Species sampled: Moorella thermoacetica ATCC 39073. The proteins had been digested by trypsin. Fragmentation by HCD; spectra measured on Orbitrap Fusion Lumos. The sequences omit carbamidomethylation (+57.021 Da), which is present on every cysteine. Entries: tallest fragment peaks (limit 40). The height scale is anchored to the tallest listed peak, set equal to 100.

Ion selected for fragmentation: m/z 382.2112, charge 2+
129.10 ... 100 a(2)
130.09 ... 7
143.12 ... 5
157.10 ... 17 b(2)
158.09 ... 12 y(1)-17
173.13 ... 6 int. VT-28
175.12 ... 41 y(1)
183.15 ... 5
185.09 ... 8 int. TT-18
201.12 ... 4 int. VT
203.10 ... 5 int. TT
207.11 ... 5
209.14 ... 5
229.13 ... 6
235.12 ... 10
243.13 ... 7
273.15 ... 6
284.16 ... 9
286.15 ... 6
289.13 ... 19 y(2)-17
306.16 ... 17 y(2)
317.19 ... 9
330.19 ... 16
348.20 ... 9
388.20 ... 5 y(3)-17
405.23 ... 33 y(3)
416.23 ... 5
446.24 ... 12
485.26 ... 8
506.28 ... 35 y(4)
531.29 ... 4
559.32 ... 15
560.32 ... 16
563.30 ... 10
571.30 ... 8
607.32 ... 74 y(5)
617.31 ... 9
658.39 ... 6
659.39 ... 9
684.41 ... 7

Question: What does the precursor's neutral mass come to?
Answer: 762.408 Da, which is the difference m/z − 1.00728 multiplied by 2.

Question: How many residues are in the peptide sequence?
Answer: Its length is 7 residues.

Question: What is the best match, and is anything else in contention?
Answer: GVTTVMR
Estimated probability: 99%
Probable co-eluting peptide: HPLHVLEAAR/3 at m/z 381.55, with 235.12 is b(2), 317.19 is y(3), 348.20 is b(3), 446.24 is y(4), 485.26 is b(4), 559.32 is y(5), 658.39 is y(6)